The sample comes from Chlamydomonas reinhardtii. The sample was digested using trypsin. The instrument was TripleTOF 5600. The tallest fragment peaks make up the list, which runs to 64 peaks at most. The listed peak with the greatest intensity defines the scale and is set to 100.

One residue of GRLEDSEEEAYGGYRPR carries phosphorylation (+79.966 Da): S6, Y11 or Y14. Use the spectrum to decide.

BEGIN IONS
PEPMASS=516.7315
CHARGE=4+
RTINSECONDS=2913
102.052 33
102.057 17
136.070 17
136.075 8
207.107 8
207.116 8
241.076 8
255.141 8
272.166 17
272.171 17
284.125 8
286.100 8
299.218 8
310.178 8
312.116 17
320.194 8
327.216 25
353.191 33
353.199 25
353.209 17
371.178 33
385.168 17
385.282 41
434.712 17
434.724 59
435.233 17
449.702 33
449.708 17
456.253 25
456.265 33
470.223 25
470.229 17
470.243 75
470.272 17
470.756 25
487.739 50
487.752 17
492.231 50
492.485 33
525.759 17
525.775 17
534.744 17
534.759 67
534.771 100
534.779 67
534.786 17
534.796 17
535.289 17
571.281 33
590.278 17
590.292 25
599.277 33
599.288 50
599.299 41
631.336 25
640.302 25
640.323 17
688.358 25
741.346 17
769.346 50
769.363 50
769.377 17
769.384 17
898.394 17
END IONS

The peptide is GRLEDS(+79.97)EEEAYGGYRPR, with the modification on S6. y7++ at 434.724, y8++ at 470.243 and y9++ at 534.759 can be explained by S6 but not by Y11. The fragment evidence, y7++ at 434.724, y8++ at 470.243 and y9++ at 534.759, agrees with S6 but not with Y14.

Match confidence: 99%
Fragment assignments: 136.08 (Imm-Y), 255.14 (y2-NH3), 272.17 (y2), 299.22 (a3), 327.22 (b3), 353.19 (y6++), 434.72 (y7++), 449.70 (b8-H3PO4++), 456.25 (b4), 470.24 (y8++), 492.23 (p-H3PO4++++), 492.49 (p-H3PO4++++ 13C), 525.76 (y9-H2O++), 534.76 (y9++), 571.28 (b5), 590.28 (y10-H2O++), 599.29 (y10++), 631.34 (y5-NH3), 640.30 (b6-H3PO4), 688.36 (y6-NH3), 769.35 (b7-H3PO4), 898.39 (b8-H3PO4)